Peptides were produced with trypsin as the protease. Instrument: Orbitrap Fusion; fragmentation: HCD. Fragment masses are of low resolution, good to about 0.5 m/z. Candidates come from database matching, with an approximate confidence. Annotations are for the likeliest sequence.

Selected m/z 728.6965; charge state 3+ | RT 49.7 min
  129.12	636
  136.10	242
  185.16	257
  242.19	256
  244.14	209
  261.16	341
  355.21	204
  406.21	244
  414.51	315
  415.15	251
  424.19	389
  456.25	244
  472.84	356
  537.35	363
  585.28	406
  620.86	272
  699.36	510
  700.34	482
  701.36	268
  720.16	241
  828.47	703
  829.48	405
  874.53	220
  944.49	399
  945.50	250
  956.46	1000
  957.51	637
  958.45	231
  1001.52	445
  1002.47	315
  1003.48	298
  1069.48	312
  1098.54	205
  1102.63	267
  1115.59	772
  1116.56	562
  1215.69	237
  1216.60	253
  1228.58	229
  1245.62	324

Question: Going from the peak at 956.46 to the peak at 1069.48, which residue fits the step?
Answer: The separation is 113.02, consistent with leucine or isoleucine (L/I) at residue mass 113.08.

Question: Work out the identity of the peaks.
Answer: 261.16 is y(2) +NK, 424.19 is y(3) +Y, 537.35 is y(4) +L, 700.34 is y(5) +Y, 944.49 is y(7) +PF, 472.84 is y(7)²⁺, 1001.52 is y(8) +G, 1115.59 is y(9) +N, 1228.58 is y(10) +I, 456.25 is b(4), 585.28 is b(5) +E, 699.36 is b(6) +N, 828.47 is b(7) +E, 956.46 is b(8) +Q, 1069.48 is b(9) +I, 620.86 is b(11)²⁺ +NG, 129.12 is y(1)-H2O, 244.14 is y(2)-NH3, 406.21 is y(3)-H2O, 1098.54 is y(9)-NH3, 136.10 is imm(Y), 701.36 is y(5) isotope, 829.48 is b(7) isotope, 945.50 is y(7) isotope, 957.51 is b(8) isotope, 1002.47 is y(8) isotope, 1116.56 is y(9) isotope

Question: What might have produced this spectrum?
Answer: GREIENEQINGPFYLYNK
Assignment confidence: 0.99